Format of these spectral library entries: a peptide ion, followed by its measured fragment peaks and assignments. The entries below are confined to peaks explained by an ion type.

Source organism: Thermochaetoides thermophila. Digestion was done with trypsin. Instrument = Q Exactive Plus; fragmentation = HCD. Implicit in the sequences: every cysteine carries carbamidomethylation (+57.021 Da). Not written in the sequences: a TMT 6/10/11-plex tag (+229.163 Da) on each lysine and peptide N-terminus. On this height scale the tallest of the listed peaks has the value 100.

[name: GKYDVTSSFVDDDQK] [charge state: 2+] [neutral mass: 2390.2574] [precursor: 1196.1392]
230.169: 79 whole tag
376.273: 19 y1
487.307: 13 y2-NH3
504.333: 93 y2
616.454: 10 a2
619.360: 52 y3
644.450: 19 b2
734.388: 45 y4
807.512: 10 b3
849.412: 25 y5
922.538: 100 b4
948.480: 10 y6
1021.604: 17 b5
1095.547: 10 y7
1122.654: 15 b6
1187.124: 42 p-H2O++
1209.685: 10 b7
1269.602: 16 y9
1370.666: 17 y10
1443.781: 10 b9
1469.726: 17 y11
1542.854: 12 b10
1657.881: 16 b11
1772.895: 10 b12
1887.932: 9 b13
1888.931: 11 b13 isotope
ID confidence: 0.99

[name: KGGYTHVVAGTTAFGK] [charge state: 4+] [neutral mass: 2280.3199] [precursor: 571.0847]
110.071: 22 H immonium
120.081: 15 F immonium
327.199: 12 int VVAG
368.218: 34 b6+++
376.275: 13 y1
401.240: 26 b7+++
433.296: 68 y2
434.263: 16 b8+++
457.943: 13 b9+++
476.949: 11 b10+++
483.293: 21 b5++
532.307: 25 y9-NH3++
551.823: 100 b6++
580.365: 68 y3
601.357: 41 b7++
650.892: 24 b8++
651.399: 47 y4
686.411: 12 b9++
714.923: 9 b10++
752.450: 15 y5
910.519: 10 y7
981.557: 9 y8
ID confidence: 0.99

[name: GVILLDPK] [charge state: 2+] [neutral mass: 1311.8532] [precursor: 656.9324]
230.170: 14 whole tag
287.191: 4 b1
358.264: 5 a2
376.275: 6 y1
386.259: 12 b2
471.348: 2 a3
473.327: 100 y2
499.343: 13 b3
588.355: 5 y3
612.427: 14 b4
701.439: 3 y4
725.511: 8 b5
814.523: 4 y5
840.537: 70 b6
927.607: 3 y6
ID confidence: 0.99

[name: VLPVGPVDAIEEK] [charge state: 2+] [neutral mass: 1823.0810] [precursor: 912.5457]
230.169: 37 whole tag
301.243: 24 a1
329.237: 75 b1
369.176: 3 int GPVD
376.274: 18 y1
414.326: 12 a2
442.321: 100 b2
505.317: 16 y2
539.375: 6 b3
565.294: 4 int PVGPVD
610.447: 8 a4
634.359: 21 y3
638.442: 23 b4
691.889: 13 y11++
695.463: 14 b5
747.444: 12 y4
748.432: 14 y12++
818.481: 37 y5
903.541: 6 p-H2O++
933.507: 15 y6
1006.611: 15 b8
1077.647: 5 b9
1129.627: 19 y8
1186.648: 37 y9
1190.731: 4 b10
1285.716: 9 y10
1319.776: 4 b11
1364.758: 4 y11-H2O
1382.770: 74 y11
1495.852: 14 y12
ID confidence: 0.99